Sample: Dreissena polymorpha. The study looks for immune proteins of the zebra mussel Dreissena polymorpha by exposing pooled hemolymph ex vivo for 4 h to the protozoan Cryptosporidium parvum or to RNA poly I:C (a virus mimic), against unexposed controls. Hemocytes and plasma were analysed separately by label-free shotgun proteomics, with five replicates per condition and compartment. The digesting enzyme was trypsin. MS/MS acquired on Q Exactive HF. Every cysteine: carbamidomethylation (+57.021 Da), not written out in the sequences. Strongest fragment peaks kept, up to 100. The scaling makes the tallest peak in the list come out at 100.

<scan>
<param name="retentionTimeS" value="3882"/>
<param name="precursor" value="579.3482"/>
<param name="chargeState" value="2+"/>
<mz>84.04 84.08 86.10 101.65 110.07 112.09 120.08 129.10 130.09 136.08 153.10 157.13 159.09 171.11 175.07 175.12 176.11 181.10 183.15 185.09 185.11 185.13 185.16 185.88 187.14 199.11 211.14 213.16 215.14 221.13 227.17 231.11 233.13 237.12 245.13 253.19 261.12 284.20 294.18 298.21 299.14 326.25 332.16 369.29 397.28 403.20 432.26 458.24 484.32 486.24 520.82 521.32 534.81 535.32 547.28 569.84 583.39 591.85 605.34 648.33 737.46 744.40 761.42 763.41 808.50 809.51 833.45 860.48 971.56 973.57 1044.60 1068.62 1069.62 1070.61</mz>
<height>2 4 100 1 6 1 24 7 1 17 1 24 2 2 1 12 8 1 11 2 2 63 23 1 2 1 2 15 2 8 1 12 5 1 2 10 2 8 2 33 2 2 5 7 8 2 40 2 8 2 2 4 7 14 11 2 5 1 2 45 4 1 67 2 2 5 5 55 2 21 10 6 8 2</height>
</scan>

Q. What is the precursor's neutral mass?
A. M = (m/z − 1.00728) × 2 = 1156.682 Da.

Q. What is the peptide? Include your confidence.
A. IAIVITDGLSR, probability 99%

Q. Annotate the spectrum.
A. 86.10 imm L/I, 112.09 imm R-17, 157.13 a2, 171.11 GL internal, 175.12 y1, 185.13 b2, 185.16 IV-28 internal, 187.14 IT-28 internal, 213.16 IV internal, 215.14 IT internal, 245.13 y2-17, 284.20 AIV internal, 298.21 b3, 369.29 a4, 397.28 b4, 432.26 y4, 547.28 y5, 648.33 y6, 761.42 y7, 860.48 y8, 973.57 y9, 1044.60 y10

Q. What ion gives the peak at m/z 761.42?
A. Peak at m/z 761.42, assigned y7: the last 7 residues (ITDGLSR), charge 1+.